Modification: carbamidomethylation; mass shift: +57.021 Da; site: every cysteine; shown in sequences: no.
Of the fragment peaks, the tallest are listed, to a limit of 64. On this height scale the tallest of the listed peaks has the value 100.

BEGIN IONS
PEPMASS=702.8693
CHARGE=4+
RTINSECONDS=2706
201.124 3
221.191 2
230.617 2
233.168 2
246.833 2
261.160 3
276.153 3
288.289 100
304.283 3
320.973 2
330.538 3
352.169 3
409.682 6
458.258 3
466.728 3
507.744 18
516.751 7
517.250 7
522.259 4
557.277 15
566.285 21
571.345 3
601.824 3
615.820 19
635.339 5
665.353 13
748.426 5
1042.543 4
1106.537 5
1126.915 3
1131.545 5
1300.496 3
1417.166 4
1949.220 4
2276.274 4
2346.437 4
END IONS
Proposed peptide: RFFHDDITVVVIFIDNELLM(ox)VEK
Confidence: 0.99
Chemical formula: C130H202N30O37S
Calculated mass: 2807.4568 Da
Precursor mass error: -3.1 ppm
Explained intensity: 51%
Peak identities:
276.15  y2
522.26  y4
635.34  y5
748.43  y6
1106.54  y9
352.17  b5(2+)
409.68  b6(2+)
516.75  b8(2+)
1131.55  b9
566.29  b9(2+)
615.82  b10(2+)
665.35  b11(2+)
458.26  y4-CH4SO
571.35  y5-CH4SO
1042.54  y9-CH4SO
507.74  b8-H2O(2+)
557.28  b9-H2O(2+)
201.12  int. TV
261.16  int. IF
517.25  b8(2+) isotope

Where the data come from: Sample conditions: organism: Arabidopsis thaliana; strain: Columbia; material: native 2D gel piece of submerged culture medium; genotype: wild type; medium: B5 liquid medium with 1% sucrose; extract: in-gel Lys-C/trypsin digest. The digesting enzyme was trypsin. The measurements used Q Exactive as the mass spectrometer and HCD for fragmentation.